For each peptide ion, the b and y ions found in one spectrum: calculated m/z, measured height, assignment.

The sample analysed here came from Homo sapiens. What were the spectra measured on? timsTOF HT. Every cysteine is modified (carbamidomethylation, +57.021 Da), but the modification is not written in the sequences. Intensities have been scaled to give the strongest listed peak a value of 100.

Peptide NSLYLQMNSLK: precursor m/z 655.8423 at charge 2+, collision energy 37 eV
592.312 (100)[y5] 833.455 (93)[y7]
347.229 (83)[y3] 315.166 (77)[b3]
996.518 (59)[y8] 720.371 (57)[y6]
591.314 (41)[b5] 461.272 (39)[y4]
478.230 (26)[b4]

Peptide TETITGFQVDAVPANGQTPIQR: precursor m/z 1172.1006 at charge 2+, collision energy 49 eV
1081.575 (100)[y10] 799.442 (63)[y7]
878.425 (42)[b8] 750.367 (40)[b7]
546.277 (37)[b5] 614.362 (32)[y5]
1163.558 (31)[b11] 513.314 (29)[y4]
303.178 (26)[y2] 1262.626 (22)[b12]
1465.776 (21)[y14] 1180.643 (18)[y11]

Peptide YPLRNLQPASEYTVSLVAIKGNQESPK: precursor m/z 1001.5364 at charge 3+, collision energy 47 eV
443.251 (100)[b7 2+] 1002.033 (74)[b18 2+]
860.439 (71)[b15 2+] 460.240 (66)[y4]
500.775 (60)[y9 2+] 585.828 (59)[y11 2+]
331.198 (54)[y3] 1059.557 (53)[y20 2+]
887.458 (51)[y8] 1071.579 (46)[y10]
966.515 (45)[b17 2+] 1000.542 (44)[y9]
816.923 (43)[b14 2+] 759.363 (40)[y7]
1053.584 (40)[b9] 1058.575 (35)[b19 2+]
1140.616 (24)[b10]

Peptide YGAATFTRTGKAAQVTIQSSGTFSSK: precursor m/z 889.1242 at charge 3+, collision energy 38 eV
812.926 (100)[b16 2+] 613.320 (75)[b12 2+]
868.431 (73)[b8] 1152.103 (72)[y22 2+]
712.868 (66)[b14 2+] 1028.045 (50)[y20 2+]
648.838 (49)[b13 2+] 762.402 (46)[b15 2+]
363.166 (41)[b4] 977.521 (40)[y19 2+]
1026.500 (38)[b10] 569.293 (38)[y5]
928.437 (38)[y9] 292.129 (37)[b3]
1020.529 (37)[b20 2+] 1173.098 (37)[b23 2+]
869.468 (36)[b17 2+] 1142.569 (36)[y11]
713.346 (35)[y7] 685.352 (34)[y13 2+]
1041.521 (34)[y10] 1049.040 (30)[b21 2+]
1260.130 (25)[b25 2+] 321.177 (22)[y3]
626.314 (22)[y6] 933.497 (22)[b18 2+]
468.245 (20)[y4]

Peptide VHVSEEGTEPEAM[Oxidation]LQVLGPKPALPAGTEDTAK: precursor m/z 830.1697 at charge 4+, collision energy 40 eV
445.217 (100)[y9 2+] 889.426 (70)[y9]
681.320 (65)[b6] 827.375 (65)[b15 2+]
839.389 (64)[b8] 585.804 (57)[y12 2+]
721.336 (54)[y7] 664.315 (51)[y6]
597.767 (50)[b11 2+] 968.432 (49)[b9]
876.909 (48)[b16 2+] 1175.620 (48)[y23 2+]
336.203 (47)[b3] 434.225 (46)[y4]
1170.600 (46)[y12] 896.994 (45)[y18 2+]
792.373 (40)[y8] 738.342 (39)[b7]
1127.093 (38)[y22 2+] 552.278 (34)[b5]
319.198 (33)[y3] 832.965 (31)[y17 2+]
783.430 (29)[y16 2+] 953.536 (29)[y19 2+]
237.135 (26)[b2] 420.198 (23)[b8 2+]
563.267 (15)[y5]